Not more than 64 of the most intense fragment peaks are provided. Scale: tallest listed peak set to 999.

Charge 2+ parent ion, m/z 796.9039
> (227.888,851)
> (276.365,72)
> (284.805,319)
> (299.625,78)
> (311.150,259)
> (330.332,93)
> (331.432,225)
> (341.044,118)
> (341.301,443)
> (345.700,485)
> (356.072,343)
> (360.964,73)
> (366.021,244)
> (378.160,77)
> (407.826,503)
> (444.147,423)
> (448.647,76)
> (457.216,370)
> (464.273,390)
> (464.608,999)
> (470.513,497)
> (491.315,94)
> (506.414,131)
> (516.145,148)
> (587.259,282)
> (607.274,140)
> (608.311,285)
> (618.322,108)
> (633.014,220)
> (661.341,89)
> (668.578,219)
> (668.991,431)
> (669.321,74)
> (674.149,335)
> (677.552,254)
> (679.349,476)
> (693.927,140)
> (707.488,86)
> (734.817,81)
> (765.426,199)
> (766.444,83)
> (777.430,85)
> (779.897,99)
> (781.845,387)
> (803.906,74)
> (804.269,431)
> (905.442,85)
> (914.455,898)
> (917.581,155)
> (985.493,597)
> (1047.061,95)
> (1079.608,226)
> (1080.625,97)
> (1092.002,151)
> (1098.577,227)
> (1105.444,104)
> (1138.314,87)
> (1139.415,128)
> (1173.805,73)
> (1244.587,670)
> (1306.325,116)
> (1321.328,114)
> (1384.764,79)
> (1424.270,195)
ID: AGAASHLAPQ(deam)LGDVQ(deam)R
Confidence: more likely than not
Runners-up: none
Labelled peaks: 608.311 = b7+, 618.322 = y11++, 661.341 = b8-H2O+, 679.349 = b8+, 905.442 = b10+, 914.455 = y8+, 985.493 = y9+, 1098.577 = y10+

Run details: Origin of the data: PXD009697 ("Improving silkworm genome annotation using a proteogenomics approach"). Taxonomy: Bombyx mori. enzyme=trypsin. The mass spectrometer was LTQ Orbitrap.